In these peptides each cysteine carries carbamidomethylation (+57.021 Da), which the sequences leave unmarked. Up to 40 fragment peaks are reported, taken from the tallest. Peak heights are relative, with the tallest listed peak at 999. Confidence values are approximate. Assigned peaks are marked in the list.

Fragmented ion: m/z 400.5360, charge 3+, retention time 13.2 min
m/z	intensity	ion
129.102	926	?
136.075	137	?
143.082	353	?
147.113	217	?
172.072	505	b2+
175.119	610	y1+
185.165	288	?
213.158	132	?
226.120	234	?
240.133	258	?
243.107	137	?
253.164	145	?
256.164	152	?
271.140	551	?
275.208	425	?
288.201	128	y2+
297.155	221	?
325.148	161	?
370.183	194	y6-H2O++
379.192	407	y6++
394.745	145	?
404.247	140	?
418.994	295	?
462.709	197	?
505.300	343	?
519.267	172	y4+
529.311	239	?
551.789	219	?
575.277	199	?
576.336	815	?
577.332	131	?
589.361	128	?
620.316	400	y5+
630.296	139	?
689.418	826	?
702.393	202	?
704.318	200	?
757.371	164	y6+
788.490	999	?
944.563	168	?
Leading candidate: NGGTLHTCALR
Assignment confidence: 0.99
Mods: only the fixed ones
Chemical formula: C48H82N18O16S
Calculated mass: 1198.5877 Da

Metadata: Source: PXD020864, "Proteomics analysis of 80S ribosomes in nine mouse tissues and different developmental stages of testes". Species sampled: Mus musculus. Conditions of this sample: material: liver; time: adult; extract: 80S ribosome (monosome) proteins. Digested with trypsin. Instrument: Orbitrap Fusion Lumos (fragmentation by HCD).